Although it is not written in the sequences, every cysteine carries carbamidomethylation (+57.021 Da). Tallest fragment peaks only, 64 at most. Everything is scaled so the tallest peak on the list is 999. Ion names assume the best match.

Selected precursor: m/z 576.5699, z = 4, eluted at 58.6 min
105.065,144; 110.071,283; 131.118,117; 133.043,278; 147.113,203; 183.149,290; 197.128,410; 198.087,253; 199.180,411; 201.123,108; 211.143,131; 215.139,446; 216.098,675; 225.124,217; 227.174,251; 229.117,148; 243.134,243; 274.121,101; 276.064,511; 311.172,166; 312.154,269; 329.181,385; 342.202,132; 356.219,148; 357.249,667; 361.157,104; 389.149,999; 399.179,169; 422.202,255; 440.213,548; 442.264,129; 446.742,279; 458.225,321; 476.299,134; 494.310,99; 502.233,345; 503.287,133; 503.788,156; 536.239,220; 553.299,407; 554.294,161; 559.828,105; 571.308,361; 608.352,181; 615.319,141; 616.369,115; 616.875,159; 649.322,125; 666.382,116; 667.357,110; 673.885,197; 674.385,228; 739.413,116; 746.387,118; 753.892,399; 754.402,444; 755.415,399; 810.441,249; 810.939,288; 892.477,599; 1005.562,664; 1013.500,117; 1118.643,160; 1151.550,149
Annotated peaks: 389.15 (internal LCD) | 216.10 (internal SQ) | 357.25 (y_3) | 1005.56 (y_8) | 892.48 (y_7) | 440.21 (b_4-H2O) | 276.06 (internal CD) | 215.14 (a_2) | 199.18 (internal LL-CO) | 553.30 (b_5-H2O) | 753.89 (y_12^2) | 755.42 (y_6) | 329.18 (internal LSQ) | 571.31 (b_5) | 502.23 (internal LLCD) | 458.23 (b_4) | 183.15 (internal PI-CO) | 810.94 (y_13^2 iso1) | 110.07 (immonium H) | 446.74 (y_7^2) | 133.04 (immonium C(cam)) | 312.15 (b_3-H2O) | 198.09 (internal SQ-H2O) | 227.17 (internal LL) | 810.44 (y_13^2) | 243.13 (b_2) | 674.39 (y_11^2 iso1) | 536.24 (internal HFNH) | 225.12 (b_2-H2O) | 147.11 (y_1) | 673.89 (y_11^2) | 608.35 (y_5) | 399.18 (internal HFN) | 311.17 (internal LSQ-H2O) | 1118.64 (y_9) | 616.88 (y_10^2 iso1) | 503.79 (y_8^2 iso1) | 229.12 (internal DL) | 476.30 (y_4-H2O) | 503.29 (y_8^2) | 342.20 (internal DLI) | 211.14 (internal PI) | 442.26 (internal LSQL) | 666.38 (b_6-H2O) | 616.37 (y_10^2) | 201.12 (internal LS) | 559.83 (y_9^2) | 274.12 (internal LC) | 494.31 (y_4)
Best hit: ELSQLLLCDLILHFNHPIK (prob. 99%)
Modified residues: only the fixed ones | Error: -0.1 ppm | Matched intensity: 84% | Bonds covered: 15 of 18

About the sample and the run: Sample details: run type: standard. Fragmented using HCD. Material: synthetic peptides.